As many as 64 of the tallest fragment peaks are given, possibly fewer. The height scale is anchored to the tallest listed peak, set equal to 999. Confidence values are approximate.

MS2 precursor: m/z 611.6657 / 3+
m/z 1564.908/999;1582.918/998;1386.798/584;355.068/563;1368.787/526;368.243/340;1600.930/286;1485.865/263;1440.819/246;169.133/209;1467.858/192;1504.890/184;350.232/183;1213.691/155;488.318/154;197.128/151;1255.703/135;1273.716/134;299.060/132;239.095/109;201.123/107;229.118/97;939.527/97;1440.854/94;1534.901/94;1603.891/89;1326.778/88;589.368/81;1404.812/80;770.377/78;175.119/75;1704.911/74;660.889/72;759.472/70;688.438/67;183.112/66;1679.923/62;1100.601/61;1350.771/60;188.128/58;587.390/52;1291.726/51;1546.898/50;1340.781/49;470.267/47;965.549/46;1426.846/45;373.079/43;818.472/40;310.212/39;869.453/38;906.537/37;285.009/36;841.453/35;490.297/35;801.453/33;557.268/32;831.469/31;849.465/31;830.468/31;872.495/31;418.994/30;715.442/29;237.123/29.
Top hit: unknown
Precursor neutral mass: 1831.975 Da

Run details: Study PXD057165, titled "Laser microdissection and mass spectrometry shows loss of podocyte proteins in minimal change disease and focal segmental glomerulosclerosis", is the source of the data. Origin (species): Homo sapiens. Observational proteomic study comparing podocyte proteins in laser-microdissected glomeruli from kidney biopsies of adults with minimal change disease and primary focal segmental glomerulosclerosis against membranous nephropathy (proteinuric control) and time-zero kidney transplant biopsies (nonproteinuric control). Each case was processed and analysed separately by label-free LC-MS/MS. The sample: material: kidney glomeruli (laser-microdissected, FFPE biopsy); clinical group: membranous nephropathy. Digestion was done with trypsin. Tandem mass spectra were obtained on Q Exactive.